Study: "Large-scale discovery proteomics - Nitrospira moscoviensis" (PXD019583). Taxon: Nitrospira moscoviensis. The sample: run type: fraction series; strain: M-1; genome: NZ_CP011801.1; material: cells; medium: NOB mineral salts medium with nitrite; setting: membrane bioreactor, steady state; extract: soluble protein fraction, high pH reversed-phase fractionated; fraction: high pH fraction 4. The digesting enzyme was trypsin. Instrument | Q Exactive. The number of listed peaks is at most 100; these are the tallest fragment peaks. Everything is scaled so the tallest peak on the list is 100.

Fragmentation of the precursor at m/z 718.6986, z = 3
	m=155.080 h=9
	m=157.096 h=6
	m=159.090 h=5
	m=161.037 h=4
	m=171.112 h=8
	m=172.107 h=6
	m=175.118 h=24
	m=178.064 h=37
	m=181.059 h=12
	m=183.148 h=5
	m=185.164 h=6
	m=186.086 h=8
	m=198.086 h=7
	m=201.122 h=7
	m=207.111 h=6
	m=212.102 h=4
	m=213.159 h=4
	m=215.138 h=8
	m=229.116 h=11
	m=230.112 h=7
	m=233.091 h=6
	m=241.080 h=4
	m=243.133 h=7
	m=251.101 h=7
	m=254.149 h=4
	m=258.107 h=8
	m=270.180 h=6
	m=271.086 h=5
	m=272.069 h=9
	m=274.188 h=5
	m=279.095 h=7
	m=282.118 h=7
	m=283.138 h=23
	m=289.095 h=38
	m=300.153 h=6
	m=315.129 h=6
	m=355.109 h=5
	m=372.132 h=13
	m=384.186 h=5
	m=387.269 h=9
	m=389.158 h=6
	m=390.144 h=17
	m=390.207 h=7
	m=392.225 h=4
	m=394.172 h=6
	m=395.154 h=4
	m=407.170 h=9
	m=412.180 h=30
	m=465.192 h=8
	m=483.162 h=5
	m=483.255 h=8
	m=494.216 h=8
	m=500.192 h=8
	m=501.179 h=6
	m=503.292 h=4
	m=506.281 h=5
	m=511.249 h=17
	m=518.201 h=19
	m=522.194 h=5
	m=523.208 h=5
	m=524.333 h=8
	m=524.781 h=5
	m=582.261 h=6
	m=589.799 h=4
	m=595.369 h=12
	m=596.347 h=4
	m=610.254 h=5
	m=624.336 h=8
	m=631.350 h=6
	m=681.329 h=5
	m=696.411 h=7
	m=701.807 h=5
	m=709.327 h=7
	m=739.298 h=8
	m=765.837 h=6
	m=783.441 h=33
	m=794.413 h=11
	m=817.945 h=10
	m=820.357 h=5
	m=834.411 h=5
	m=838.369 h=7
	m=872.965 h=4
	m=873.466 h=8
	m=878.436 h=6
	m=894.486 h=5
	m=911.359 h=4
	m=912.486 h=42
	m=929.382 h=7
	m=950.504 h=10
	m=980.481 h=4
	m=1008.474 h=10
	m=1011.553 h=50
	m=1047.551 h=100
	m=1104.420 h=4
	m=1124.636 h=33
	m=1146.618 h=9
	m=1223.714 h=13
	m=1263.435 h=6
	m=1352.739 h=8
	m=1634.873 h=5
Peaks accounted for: 1047.551 [y9], 175.118 [y1], 794.413 [y6], 950.504 [y8], 1008.474 [b10], 1146.618 [y10], 390.207 [y3], 631.350 [y5], 270.180 [b3], 157.096 [b2], 878.436 [y16²⁺], 834.411 [y15-NH3²⁺], 503.292 [y4], 980.481 [a10]
Possible sequences:
  VGIEAQESGHVPGVYQLSQR (almost certain, 99%)
Chemical formula: C93H148N28O31
Mass error: -5.8 ppm
Explained intensity: 20%
Bonds covered: 11 of 19
From protein: Pup deamidase/depupylase (dop, A0A0K2G8D5)
Neutral mass: 2153.074 Da
Stretches of unproven order: V1-G2, A5-H10, G13-V14, S18-Q19